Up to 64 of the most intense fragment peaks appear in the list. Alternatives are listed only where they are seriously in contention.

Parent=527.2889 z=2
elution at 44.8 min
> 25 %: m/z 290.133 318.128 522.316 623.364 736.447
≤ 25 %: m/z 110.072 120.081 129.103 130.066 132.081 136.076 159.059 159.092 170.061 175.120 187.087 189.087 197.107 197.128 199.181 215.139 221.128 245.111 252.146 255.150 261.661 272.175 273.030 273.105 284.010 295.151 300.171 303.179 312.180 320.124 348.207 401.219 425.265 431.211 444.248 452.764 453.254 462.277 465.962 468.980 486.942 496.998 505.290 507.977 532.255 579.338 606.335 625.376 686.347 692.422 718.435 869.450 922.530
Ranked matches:
1. MWLTPLHR (confidence 99%)
Monoisotopic mass: 1052.5590 Da
Error: +4.1 ppm
Cleavages seen: 7 of 7
Protein: Serine/threonine-protein phosphatase 6 regulatory ankyrin repeat subunit B (ANKRD44, Q8N8A2)
Residues: 73-80
Protein's organism: Homo sapiens
Order taken from the database: none
Annotated peaks: 110.07 immonium H; 159.09 immonium W; 175.12 y1; 197.13 LT-H2O internal; 215.14 LT internal; 261.66 y4 2+; 272.18 WL-CO internal; 290.13 a2; 295.15 y2-NH3; 300.17 WL internal; 303.18 y5-H2O 2+; 312.18 y2; 318.13 b2; 348.21 PLH internal; 401.22 WLT internal; 425.27 y3; 431.21 b3; 452.76 y7-H2O 2+; 453.25 y7-NH3 2+; 505.29 y4-NH3; 522.32 y4; 532.26 b4; 606.34 y5-NH3; 623.36 y5; 718.44 y6-H2O; 736.45 y6; 922.53 y7

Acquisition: The specimen is from Homo sapiens. Dissociation method: HCD.